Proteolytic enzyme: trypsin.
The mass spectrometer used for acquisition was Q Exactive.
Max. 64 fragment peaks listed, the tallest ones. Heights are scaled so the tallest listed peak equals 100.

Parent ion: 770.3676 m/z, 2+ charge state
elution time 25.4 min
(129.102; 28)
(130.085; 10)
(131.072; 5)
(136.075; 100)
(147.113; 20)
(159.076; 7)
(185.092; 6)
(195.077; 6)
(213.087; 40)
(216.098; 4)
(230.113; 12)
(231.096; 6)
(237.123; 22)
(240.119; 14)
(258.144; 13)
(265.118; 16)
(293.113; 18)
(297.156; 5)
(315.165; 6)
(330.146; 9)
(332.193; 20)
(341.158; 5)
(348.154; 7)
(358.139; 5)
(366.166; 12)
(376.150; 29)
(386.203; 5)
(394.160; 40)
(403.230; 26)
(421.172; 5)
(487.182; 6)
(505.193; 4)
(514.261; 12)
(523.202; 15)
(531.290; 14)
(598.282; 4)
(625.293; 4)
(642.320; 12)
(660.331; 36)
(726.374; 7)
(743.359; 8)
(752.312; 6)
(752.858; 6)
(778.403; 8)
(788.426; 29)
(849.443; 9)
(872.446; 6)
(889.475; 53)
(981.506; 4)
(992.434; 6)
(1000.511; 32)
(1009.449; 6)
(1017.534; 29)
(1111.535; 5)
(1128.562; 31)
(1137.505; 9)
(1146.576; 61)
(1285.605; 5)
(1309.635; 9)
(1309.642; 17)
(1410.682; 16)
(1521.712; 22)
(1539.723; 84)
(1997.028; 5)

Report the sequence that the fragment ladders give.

Precursor m/z 770.3676 at 2+ works out to 1538.721 Da neutral mass.

y series, read from the C-terminus, beginning at water plus a proton (19.018):
y1 147.113: +128.095 = K
y3 332.193: +185.080 = maybe A + N, or G + Q; order not shown
y4 403.230: +71.037 = A
y5 531.290: +128.060 = Q
y6 660.331: +129.041 = E
y7 788.426: +128.095 = K
y8 889.475: +101.049 = T
y9 1017.534: +128.059 = Q
y10 1146.576: +129.042 = E
y11 1309.635: +163.059 = Y
y12 1410.682: +101.047 = T
Spacing between the final y ion and MH+: 129.05 = maybe E

Starting from a proton (1.007), the b series reads from the N-terminus:
b2 231.096: +230.089 = maybe E + T; order not shown
b3 394.160: +163.064 = Y
b4 523.202: +129.042 = E
b6 752.312: +229.110 = maybe Q + T; order not shown
b8 1009.449: +257.137 = maybe E + K, or R + T; order not shown
b9 1137.505: +128.056 = Q

These steps get as far as <gap 129.05>TYEQTKEQA<gap 185.080>K, leaving the gaps open.

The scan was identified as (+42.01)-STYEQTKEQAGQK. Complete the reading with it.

Gap 129.05 -> (+42.01)-S (129.043)
Gap 185.080 -> GQ (185.080)
Calculated mass 1538.721 Da; observed 1538.721 Da.

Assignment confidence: very high
Peak labels:
129.102 y1-H2O
130.085 y1-NH3
136.075 Y immonium
147.113 y1
213.087 b2-H2O
230.113 int. QT
231.096 b2
237.123 int. TY-CO
258.144 y2-NH3
265.118 int. TY
293.113 int. YE
315.165 y3-NH3
332.193 y3
366.166 a3
376.150 b3-H2O
386.203 y4-NH3
394.160 b3
403.230 y4
421.172 int. YEQ
505.193 b4-H2O
514.261 y5-NH3
523.202 b4
531.290 y5
642.320 y6-H2O
660.331 y6
752.312 b6
788.426 y7
872.446 y8-NH3
889.475 y8
1000.511 y9-NH3
1009.449 b8
1017.534 y9
1128.562 y10-H2O
1137.505 b9
1146.576 y10
1309.635 y11
1410.682 y12
1539.723 precursor